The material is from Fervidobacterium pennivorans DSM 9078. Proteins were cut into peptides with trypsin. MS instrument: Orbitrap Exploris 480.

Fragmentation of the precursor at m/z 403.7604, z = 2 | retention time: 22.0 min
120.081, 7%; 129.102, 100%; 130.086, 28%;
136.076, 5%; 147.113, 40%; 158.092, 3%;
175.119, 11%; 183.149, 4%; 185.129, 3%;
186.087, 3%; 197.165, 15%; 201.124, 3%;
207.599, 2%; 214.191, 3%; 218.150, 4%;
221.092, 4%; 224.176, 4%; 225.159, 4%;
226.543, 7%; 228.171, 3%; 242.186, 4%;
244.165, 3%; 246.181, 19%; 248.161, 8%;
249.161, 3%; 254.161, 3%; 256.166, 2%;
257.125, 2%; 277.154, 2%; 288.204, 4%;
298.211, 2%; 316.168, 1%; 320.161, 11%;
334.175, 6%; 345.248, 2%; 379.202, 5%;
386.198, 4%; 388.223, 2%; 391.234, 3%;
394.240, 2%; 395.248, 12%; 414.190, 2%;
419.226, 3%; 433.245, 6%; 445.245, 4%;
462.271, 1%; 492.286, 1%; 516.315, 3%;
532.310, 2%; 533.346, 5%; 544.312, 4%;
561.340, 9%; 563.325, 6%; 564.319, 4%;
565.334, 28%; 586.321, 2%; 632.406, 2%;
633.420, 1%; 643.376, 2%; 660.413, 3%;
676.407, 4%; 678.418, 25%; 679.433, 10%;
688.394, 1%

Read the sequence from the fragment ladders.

The precursor ion at m/z 403.7604 carries charge 2+, so its neutral mass is 805.506 Da.

y series, read from the C-terminus, starting from water plus a proton (19.018):
y1 147.113: +128.095 = K
y2 246.181: +99.068 = V
y3 345.248: +99.067 = V
y5 565.334: +220.086 = perhaps G + Y (order unknown)
y6 678.418: +113.084 = L/I
What remains between the final y ion and the whole peptide (MH+)? 128.10 = K

The b series goes from the N-terminus, and its starting value is a proton (1.007):
b2 242.186: +241.179 = perhaps K + L/I (order unknown)
b4 462.271: +220.085 = perhaps G + Y (order unknown)
b5 561.340: +99.069 = V
b6 660.413: +99.073 = V
MH+ - H2O - last b ion: 128.09 = K

That gives KL[220.085 Da]VVK; these steps do not settle the rest. Leu and Ile weigh the same, so both are written L.

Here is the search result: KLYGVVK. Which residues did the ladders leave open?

Gap 220.085 -> YG (220.085)
Its calculated mass is 805.506 Da, and the precursor gives 805.506.

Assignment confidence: confident, 99%
Fragment ions: [(129.102, "y1-H2O"), (130.086, "y1-NH3"), (136.076, "imm. Y"), (147.113, "y1"), (214.191, "a2"), (221.092, "int YG"), (224.176, "b2-H2O"), (225.159, "b2-NH3"), (228.171, "y2-H2O"), (242.186, "b2"), (246.181, "y2"), (249.161, "int LY-CO"), (256.166, "int GVV"), (277.154, "int LY"), (320.161, "int YGV"), (334.175, "int LYG"), (345.248, "y3"), (388.223, "b3-NH3"), (395.248, "p-NH3++"), (419.226, "int YGVV"), (433.245, "int LYGV"), (445.245, "b4-NH3"), (462.271, "b4"), (533.346, "a5"), (544.312, "b5-NH3"), (561.340, "b5"), (565.334, "y5"), (643.376, "b6-NH3"), (660.413, "b6"), (678.418, "y6")]
Further peaks fit a co-eluting peptide: KIAIMTK/2 at m/z 402.75, with y2 248.161, y3 379.202, y4 492.286, y5 563.325, y6 676.407